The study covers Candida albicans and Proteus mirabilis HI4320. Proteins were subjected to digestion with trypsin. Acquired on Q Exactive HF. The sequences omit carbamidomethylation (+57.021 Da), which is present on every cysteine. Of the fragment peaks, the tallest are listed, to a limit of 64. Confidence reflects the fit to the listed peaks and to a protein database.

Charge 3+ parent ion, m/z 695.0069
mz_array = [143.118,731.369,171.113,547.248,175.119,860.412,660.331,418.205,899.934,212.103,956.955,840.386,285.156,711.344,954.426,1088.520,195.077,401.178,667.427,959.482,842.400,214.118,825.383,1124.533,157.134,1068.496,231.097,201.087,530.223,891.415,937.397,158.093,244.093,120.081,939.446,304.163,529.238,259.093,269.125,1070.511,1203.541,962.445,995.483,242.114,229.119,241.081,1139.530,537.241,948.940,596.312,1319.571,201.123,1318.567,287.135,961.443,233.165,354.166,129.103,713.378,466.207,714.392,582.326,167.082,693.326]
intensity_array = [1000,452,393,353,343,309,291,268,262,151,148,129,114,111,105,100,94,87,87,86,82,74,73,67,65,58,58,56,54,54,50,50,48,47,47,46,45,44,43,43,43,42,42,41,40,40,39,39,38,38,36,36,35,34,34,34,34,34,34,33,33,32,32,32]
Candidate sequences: {"AVNPNIRDDEVEAIENER": "firm, 99%"}
Theoretical neutral mass: 2081.9978 Da
Precursor mass error: +0.5 ppm
Explained intensity: 79%
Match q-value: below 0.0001
Precursor neutral mass: 2081.999 Da
Stretches of unproven order: A1-V2, P4-R7
Peak assignments:
143.118 a2
158.093 y1-NH3
171.113 b2
175.119 y1
201.087 int. EA
201.123 int. EV-CO
212.103 int. NP
214.118 int. VN
229.119 int. EV
244.093 int. EN
285.156 b3
287.135 y2-NH3
304.163 y2
401.178 y3-NH3
418.205 y3
529.238 y4-H2O
530.223 y4-NH3
547.248 y4
596.312 int. PNIRD
660.331 y5
711.344 int. PNIRDD
731.369 y6
842.400 y7-H2O
860.412 y7
891.415 y15-NH3++
899.934 y15++
956.955 y16++
959.482 y8
995.483 b9
1070.511 y9-H2O
1088.520 y9
1124.533 b10
1203.541 y10
1318.567 y11
1319.571 y11 M+1